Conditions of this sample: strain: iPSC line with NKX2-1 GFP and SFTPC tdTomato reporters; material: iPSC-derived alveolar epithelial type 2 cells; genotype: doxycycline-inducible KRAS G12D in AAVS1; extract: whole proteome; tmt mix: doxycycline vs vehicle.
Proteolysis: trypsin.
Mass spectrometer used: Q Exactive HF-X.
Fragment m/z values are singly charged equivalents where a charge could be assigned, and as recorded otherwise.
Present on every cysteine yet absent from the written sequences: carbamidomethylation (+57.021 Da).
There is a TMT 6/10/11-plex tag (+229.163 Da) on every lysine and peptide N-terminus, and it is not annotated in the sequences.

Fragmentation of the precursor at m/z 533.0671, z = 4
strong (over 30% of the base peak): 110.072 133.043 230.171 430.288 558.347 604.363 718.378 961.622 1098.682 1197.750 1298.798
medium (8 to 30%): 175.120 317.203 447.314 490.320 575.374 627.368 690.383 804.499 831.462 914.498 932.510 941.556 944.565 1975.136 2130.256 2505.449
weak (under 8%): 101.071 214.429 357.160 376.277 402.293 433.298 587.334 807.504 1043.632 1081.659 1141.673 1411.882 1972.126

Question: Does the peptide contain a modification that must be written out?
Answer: No, none.

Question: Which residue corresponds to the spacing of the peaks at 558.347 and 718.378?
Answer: Measured gap 160.031 versus residue mass 160.031: a match to cysteine (C) with carbamidomethylation.

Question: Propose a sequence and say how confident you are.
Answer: SIQCLTVHKNGGK
How sure: high, 99%
Lower-ranked matches: -

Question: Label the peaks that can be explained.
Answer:
- 101.07: imm(Q)
- 110.07: imm(H)
- 133.04: imm(C(cam))
- 230.17: cleaved tag
- 317.20: b1
- 376.28: y1
- 402.29: a2
- 430.29: b2
- 433.30: y2
- 490.32: y3
- 558.35: b3
- 587.33: y4-NH3
- 604.36: y4
- 690.38: a4
- 718.38: b4
- 831.46: b5
- 914.50: b6-H2O
- 932.51: b6
- 961.62: y5
- 1081.66: y6-NH3
- 1098.68: y6
- 1197.75: y7
- 1298.80: y8
- 1411.88: y9

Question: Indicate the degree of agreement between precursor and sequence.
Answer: theoretical_mz=533.0672; error=-0.1 ppm.

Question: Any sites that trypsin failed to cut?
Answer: Missed cleavages: 1; C-terminal to K9.

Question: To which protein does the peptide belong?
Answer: WD repeat-containing protein 1 (WDR1, O75083), residues 322 to 334.